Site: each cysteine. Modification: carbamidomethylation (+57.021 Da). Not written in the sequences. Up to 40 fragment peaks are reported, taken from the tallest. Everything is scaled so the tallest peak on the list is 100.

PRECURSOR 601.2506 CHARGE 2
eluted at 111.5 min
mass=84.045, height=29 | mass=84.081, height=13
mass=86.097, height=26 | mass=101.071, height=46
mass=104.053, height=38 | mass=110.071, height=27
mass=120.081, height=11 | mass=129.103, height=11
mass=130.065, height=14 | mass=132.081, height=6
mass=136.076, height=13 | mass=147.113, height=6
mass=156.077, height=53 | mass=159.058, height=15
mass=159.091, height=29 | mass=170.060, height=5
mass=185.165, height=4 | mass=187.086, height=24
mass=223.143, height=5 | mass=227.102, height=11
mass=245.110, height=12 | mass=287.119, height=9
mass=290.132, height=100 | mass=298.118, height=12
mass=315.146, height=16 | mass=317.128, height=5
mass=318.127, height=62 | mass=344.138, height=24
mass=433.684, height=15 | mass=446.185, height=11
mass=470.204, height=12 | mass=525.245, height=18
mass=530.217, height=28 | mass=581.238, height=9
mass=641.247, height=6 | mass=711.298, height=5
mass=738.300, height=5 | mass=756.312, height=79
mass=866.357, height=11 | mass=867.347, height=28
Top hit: MWQPEWGMH (prob. 0.99)
Mods: none | Theoretical neutral mass: 1200.4845 Da | Matched intensity: 75% | Protein match: Arginine/serine-rich protein PNISR (PNISR, Q8TF01) | Location: 89-97 | Observed mass: 1200.487 Da | Order not shown by the fragments: M1-W2, P4-E5
Fragment ions:
156.077	y1
287.119	y2
344.138	y3
530.217	y4
756.312	y6
318.127	b2
446.185	b3
641.247	y5-H2O
738.300	y6-H2O
866.357	y7-H2O
867.347	y7-NH3
433.684	y7-H2O++
290.132	a2
227.102	int PE
315.146	int WQ
470.204	int PEWG
84.045	imm(E-H2O)
101.071	imm(Q)
104.053	imm(M)
110.071	imm(H)
159.091	imm(W)

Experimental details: The origin of the sample is Homo sapiens. The sample: strain: LoVo. The data were collected using HCD fragmentation.